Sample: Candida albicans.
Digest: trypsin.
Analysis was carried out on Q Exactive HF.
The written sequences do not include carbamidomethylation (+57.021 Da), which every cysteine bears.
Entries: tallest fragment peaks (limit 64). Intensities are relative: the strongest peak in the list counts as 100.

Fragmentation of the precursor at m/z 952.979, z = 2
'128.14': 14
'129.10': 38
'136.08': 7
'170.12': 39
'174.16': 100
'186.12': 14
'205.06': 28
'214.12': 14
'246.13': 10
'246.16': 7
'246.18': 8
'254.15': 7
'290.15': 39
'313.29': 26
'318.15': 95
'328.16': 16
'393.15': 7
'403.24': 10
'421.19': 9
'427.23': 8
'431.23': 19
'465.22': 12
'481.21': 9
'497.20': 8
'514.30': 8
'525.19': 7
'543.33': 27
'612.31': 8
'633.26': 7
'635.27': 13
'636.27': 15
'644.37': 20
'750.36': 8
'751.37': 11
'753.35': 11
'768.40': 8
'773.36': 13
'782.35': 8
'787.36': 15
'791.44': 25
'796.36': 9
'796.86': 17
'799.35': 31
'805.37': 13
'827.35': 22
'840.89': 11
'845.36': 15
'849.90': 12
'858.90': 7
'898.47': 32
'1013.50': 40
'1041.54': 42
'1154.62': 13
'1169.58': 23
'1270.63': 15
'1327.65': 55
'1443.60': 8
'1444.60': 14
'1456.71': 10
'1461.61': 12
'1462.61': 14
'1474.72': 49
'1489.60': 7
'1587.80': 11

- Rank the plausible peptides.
  M[+15.9949]GLIFGTGVN[+0.9840]GAYFDVVK (confidence 99%)

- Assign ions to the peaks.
  318.15 (b3); 1327.65 (y13); 1474.72 (y14); 1013.50 (y9); 290.15 (a3); 129.10 (y1-H2O); 898.47 (y8); 205.06 (b2); 1169.58 (y11); 431.23 (b4); 1270.63 (y12); 1587.80 (y15); 1456.71 (y14-H2O); 403.24 (a4); 246.18 (y2); 514.30 (b5-CH4SO); 497.20 (AYFD internal); 136.08 (imm. Y); 254.15 (b3-CH4SO)